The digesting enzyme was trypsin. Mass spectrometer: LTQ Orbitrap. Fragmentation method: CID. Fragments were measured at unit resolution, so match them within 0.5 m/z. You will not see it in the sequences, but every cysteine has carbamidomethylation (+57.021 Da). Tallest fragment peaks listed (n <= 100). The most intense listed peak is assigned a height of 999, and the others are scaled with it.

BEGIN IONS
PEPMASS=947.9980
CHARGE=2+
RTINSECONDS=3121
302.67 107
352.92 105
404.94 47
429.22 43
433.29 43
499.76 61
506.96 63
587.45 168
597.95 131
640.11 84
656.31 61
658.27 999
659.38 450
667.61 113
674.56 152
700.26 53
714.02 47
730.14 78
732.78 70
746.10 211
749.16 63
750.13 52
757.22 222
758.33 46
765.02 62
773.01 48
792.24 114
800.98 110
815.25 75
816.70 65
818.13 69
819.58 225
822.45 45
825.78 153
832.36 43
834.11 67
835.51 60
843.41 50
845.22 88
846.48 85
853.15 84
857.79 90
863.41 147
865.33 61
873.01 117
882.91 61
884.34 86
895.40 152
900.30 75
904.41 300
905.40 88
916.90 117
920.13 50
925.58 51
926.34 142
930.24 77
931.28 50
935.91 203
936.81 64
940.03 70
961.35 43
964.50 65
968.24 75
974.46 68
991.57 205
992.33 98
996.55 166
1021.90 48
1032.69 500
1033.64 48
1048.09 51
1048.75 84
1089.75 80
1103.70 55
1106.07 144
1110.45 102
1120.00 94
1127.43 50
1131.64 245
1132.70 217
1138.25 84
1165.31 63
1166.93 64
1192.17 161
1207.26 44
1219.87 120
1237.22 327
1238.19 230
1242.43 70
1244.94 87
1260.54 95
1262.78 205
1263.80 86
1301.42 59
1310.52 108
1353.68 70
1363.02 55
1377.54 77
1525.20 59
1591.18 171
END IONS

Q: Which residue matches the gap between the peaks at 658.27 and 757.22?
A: The gap equals 98.95 and corresponds to valine (V), which has a residue mass of 99.07.

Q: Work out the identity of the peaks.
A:
- 433.29: y3 +EER
- 658.27: y5 +PK
- 757.22: y6 +V
- 904.41: y7 +F
- 1032.69: y8 +Q
- 1131.64: y9 +V
- 1262.78: y10 +M
- 1377.54: y11 +D
- 819.58: y13++ +IF
- 863.41: b8
- 991.57: b9 +Q
- 974.46: b9-NH3
- 835.51: a8
- 659.38: y5 M+1
- 758.33: y6 M+1
- 905.40: y7 M+1
- 1033.64: y8 M+1
- 1132.70: y9 M+1
- 1263.80: y10 M+1

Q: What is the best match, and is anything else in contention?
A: GLSIFDMVQFVPKEER
ID confidence: near certain, 99%

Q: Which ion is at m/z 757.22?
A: m/z 757.22: y6, the last 6 residues (VPKEER), charge 1+.

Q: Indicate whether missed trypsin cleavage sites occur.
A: Yes: after K13 (1 in all).

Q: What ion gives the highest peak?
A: m/z: 658.27 | Ion: y5 | Description: the last 5 residues (PKEER), charge 1+

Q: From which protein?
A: 6-phospho-beta-glucosidase (C8U37_11659, A0A2T5IFU4), residues 28 to 43.